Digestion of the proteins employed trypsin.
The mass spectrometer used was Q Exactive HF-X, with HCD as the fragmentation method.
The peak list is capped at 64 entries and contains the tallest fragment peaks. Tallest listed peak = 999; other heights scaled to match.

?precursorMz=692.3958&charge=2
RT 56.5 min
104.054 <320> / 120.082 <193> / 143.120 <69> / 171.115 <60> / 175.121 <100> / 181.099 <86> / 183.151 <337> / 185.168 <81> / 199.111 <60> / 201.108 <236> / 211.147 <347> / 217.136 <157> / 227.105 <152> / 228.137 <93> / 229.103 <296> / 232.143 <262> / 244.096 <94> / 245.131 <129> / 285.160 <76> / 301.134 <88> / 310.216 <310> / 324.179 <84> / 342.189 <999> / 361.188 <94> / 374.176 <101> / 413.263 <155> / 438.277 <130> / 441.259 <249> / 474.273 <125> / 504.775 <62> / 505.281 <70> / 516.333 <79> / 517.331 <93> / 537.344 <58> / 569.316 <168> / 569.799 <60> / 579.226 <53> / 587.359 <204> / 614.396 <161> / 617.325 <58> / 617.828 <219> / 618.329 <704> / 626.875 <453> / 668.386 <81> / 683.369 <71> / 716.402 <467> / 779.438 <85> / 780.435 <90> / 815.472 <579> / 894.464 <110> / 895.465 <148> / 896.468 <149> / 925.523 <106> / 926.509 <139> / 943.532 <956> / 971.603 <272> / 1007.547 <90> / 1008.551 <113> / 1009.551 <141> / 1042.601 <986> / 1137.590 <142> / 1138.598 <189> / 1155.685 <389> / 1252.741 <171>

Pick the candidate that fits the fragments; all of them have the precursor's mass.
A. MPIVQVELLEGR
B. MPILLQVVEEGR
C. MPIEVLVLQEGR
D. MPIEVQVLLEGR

Option A.

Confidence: high
Annotation:
104.054  immonium M
175.121  y1
183.151  int PI-CO
201.108  a2
211.147  int PI
228.137  int VQ
229.103  b2
232.143  y2
310.216  int PIV
324.179  b3-H2O
342.189  b3
361.188  y3
413.263  a4
438.277  int PIVQ
441.259  b4
474.273  y4
537.344  int PIVQV
569.316  b5
587.359  y5
626.875  y11²⁺
668.386  b6
716.402  y6
815.472  y7
925.523  y8-H2O
926.509  y8-NH3
943.532  y8
1042.601  y9
1155.685  y10
1252.741  y11